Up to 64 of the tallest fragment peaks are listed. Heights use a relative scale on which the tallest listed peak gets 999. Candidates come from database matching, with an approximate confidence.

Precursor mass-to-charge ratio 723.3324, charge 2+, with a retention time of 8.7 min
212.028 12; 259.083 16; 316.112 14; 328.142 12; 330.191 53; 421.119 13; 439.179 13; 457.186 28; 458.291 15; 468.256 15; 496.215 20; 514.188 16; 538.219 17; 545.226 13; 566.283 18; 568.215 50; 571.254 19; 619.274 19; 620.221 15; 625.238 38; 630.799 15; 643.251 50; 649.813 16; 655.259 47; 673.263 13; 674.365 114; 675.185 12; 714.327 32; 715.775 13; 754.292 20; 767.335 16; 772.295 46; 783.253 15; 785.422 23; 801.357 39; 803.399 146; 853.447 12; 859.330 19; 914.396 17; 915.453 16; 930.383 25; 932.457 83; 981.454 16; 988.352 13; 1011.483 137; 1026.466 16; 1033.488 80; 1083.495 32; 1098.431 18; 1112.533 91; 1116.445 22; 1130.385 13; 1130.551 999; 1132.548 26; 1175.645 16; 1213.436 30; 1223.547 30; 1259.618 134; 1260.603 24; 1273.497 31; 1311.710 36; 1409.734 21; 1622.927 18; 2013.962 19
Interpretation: GEEPTEESEKPLT - secure
Calculated monoisotopic mass: 1444.6569 Da; Precursor error: -4.6 ppm; Cleavages seen: 9 of 12; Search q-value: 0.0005; Order not shown by the fragments: G1-E2, P11-T13
Peak identities:
ion	m/z
b3	316.112
y4	458.291
b6-H2O	625.238
b6	643.251
internal PTEESE	673.263
y6	674.365
precursor-H2O^2+	714.327
b7-H2O	754.292
b7	772.295
y7	803.399
b8	859.330
y8	932.457
b9	988.352
y9	1033.488
b10-H2O	1098.431
y10-H2O	1112.533
b10	1116.445
y10	1130.551
y11	1259.618

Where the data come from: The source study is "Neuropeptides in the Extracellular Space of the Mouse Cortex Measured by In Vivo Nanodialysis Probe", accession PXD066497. Sample species: Mus musculus. The samples were not digested with a protease. The data come from timsTOF Pro.